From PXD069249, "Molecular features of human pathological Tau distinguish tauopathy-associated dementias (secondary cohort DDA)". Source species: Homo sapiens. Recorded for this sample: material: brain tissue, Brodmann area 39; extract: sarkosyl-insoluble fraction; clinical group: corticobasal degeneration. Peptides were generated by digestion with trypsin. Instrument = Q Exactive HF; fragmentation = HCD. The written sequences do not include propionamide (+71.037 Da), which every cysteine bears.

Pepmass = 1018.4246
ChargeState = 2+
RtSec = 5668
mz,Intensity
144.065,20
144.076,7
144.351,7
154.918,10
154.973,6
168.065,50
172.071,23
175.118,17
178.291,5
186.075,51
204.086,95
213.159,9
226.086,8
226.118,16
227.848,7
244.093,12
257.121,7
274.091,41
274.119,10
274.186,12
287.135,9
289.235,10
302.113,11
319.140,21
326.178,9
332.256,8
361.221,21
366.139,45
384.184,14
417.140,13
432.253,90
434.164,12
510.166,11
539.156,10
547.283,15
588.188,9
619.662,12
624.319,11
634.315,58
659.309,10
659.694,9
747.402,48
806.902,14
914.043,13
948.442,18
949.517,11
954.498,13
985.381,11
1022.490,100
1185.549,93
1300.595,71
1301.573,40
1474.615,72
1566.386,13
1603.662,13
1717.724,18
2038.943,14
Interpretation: NGFDQCDYGW(+31.99)LSDASVR
Estimated confidence: 90%
Modified residues: dioxidation on W10
Formula: C86H122N24O32S
Calculated mass: 2034.8378 Da
Mass error: -1.5 ppm
Protein match: Versican core protein (VCAN, P13611)
Order not shown by the fragments: N1-G2, G9-W10
Matched peaks: 144.076 (a2), 172.071 (b2), 175.118 (y1), 244.093 (int. DQ), 274.186 (y2), 302.113 (b3-NH3), 319.140 (b3), 361.221 (y3), 417.140 (b4-NH3), 432.253 (y4), 434.164 (b4), 510.166 (int. CDYG), 547.283 (y5), 634.315 (y6), 747.402 (y7), 948.442 (y8-NH3), 1022.490 (y9), 1185.549 (y10), 1300.595 (y11), 1474.615 (y12), 1717.724 (y14)